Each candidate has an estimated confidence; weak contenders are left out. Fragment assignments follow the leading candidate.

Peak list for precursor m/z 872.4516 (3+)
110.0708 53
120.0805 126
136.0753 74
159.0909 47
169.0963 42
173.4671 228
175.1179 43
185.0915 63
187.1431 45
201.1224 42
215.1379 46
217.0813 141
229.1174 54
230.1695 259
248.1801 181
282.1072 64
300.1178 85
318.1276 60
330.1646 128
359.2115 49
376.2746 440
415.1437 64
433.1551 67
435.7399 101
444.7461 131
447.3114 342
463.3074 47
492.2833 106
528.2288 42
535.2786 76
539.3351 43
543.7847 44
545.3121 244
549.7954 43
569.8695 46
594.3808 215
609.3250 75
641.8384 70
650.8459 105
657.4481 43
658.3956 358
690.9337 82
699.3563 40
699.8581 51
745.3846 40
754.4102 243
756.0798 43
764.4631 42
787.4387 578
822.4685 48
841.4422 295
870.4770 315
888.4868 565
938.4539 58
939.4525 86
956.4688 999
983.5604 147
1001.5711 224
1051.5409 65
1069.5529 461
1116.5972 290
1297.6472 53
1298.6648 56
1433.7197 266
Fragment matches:
376.2746 y1 +K(+229.16)
447.3114 y2 +A
594.3808 y3 +F
754.4102 y4 +C(+57.02)
841.4422 y5 +S
956.4688 y6 +N(+0.98)
1069.5529 y7 +I
535.2786 y7++
699.8581 y10++ +TDI
359.2115 b1 +(+229.16)-E
545.3121 b3 +SV
658.3956 b4 +L
787.4387 b5 +E
888.4868 b6 +T
1001.5711 b7 +I
1116.5972 b8 +D
1433.7197 b11 +TTD
938.4539 y6-H2O
1051.5409 y7-H2O
870.4770 b6-H2O
983.5604 b7-H2O
187.1431 internal-TI-CO
201.1224 internal-ID-CO
215.1379 internal-TI
217.0813 internal-DT
229.1174 internal-ID
300.1178 internal-DTT-H2O
318.1276 internal-DTT
330.1646 internal-TID
433.1551 internal-DTTD
120.0805 immonium F
230.1695 tag ion
Top hit: (+229.16)-ESVLETIDTTDIIN(+0.98)SC(+57.02)FAK(+229.16)
Certainty: firm
Formula: C108[13C]8H189N23[15N]2O40S; Calculated monoisotopic mass: 2614.3453 Da; Share of listed intensity explained: 77%; Backbone bonds with an ion: 16 of 18; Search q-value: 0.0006; Protein: Uncharacterized protein (CTHT_0018540, G0S2U7); Protein positions: 144-162; Species: Chaetomium thermophilum; Precursor neutral mass: 2614.333 Da; Order taken from the database: S2-V3, T10-D11

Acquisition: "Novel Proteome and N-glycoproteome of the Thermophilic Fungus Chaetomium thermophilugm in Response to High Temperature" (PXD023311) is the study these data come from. Organism of origin: Thermochaetoides thermophila. Recorded for this sample: strain: CGMCC 3.17990; material: mycelium; medium: CCM medium; time: 3 days growth; temperature: 30, 50 and 55 °C mixed in one TMT set; fraction: 10. Digest: trypsin. Data were collected with HCD fragmentation on Q Exactive Plus.